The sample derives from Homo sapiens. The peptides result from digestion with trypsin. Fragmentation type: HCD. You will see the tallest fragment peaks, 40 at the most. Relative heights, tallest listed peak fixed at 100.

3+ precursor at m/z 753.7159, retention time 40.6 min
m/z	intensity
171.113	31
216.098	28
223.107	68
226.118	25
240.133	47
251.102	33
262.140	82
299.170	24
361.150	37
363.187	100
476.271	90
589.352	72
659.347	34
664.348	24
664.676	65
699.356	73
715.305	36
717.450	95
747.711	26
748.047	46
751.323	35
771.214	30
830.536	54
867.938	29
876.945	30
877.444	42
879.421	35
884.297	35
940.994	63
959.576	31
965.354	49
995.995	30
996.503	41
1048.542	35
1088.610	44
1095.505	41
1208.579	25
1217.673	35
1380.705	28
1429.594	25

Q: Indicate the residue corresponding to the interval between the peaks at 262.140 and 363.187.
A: The residue mass of threonine (T) is 101.048, which matches the gap of 101.047.

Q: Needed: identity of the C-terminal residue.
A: K = lysine.

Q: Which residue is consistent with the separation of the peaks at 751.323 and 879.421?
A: The separation is 128.098, consistent with lysine (K) at residue mass 128.095.

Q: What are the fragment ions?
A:
262.140,y(2)
363.187,y(3)
476.271,y(4)
589.352,y(5)
717.450,y(6)
830.536,y(7)
959.576,y(8)
1088.610,y(9)
1217.673,y(10)
1380.705,y(11)
876.945,y(14)++
940.994,y(15)++
1048.542,y(17)++
251.102,b(2)
751.323,b(6)
879.421,b(7)
1429.594,b(11)
715.305,b(11)++
867.938,y(14)-H2O++
996.503,y(16)-NH3++
361.150,b(3)-H2O
223.107,a(2)
747.711,precursor-H2O+++
748.047,precursor-NH3+++
216.098,int. SQ
877.444,y(14)++ iso1

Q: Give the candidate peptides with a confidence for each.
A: YSQKEDKYEEEIKILTDK
Match confidence: 99%